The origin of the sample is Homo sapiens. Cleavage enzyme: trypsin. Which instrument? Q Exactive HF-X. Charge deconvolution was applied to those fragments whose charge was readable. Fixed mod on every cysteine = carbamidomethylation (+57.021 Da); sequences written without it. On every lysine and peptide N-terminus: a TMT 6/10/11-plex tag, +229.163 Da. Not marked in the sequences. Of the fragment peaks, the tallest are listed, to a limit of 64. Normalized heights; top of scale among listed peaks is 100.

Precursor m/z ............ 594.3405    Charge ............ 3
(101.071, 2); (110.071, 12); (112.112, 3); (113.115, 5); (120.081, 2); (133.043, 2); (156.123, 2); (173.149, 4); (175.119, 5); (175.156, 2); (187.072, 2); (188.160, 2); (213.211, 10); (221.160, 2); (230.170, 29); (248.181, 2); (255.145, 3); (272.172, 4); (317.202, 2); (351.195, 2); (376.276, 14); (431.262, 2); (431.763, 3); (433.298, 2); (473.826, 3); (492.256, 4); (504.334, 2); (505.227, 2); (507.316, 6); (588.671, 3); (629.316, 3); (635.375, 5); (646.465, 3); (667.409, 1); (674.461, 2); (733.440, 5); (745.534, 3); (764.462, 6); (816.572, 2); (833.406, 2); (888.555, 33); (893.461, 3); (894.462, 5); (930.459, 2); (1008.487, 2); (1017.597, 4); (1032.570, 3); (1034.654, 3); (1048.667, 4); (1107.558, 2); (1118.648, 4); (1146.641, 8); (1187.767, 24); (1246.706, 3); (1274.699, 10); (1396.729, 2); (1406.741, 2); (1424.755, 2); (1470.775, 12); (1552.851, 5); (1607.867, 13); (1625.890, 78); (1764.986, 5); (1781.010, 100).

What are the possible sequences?
SKVDEEQMK
How sure: almost certain

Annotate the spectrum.
376.276  y1
507.316  y2
635.375  y3
893.461  y5
1008.487  y6
1107.558  y7
317.202  b1
674.461  b2
888.555  b4
1017.597  b5
1146.641  b6
1274.699  b7
646.465  a2
745.534  a3
1118.648  a6
1246.706  a7
588.671  p-NH3+++
1781.010  p
101.071  imm Q
230.170  intact tag

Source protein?
X-ray repair cross-complementing protein 5 (XRCC5, P13010), residues 324 to 332.

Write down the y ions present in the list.
y1, y2, y3, y5, y6 and y7.